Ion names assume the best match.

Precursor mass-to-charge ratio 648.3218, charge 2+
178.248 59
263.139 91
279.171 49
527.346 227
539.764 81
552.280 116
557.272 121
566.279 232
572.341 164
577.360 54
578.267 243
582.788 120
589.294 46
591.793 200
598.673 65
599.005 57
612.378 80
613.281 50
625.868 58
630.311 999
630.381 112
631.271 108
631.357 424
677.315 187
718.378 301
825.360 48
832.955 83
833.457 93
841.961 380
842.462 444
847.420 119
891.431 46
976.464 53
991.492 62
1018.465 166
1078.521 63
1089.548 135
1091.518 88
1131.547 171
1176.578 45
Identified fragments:
y5: 578.27
y8 +ELA: 891.43
b6: 718.38
b7 +E: 847.42
b8 +E: 976.46
b9 +L: 1089.55
b10 +S: 1176.58
b5-NH3: 630.31
Proposed sequence: YLQELAEELST
Confidence in the match: 0.99
Modifications: none
Molecular formula: C57H90N12O22
Calculated monoisotopic mass: 1294.6293 Da
Mass error: -0.2 ppm
Explained intensity: 31%
Bond coverage: 6 of 10
Protein: General transcription factor 3C polypeptide 2 (GTF3C2, Q8WUA4)
Organism: Homo sapiens
Measured neutral mass: 1294.629 Da
Residues the ladder does not order: Y1-Q3, E4-A6

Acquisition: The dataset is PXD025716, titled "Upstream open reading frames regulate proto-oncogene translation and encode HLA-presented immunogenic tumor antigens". The sample analysed here came from Homo sapiens. Digestion: none; peptides measured without protease treatment. The fragmentation method was CID.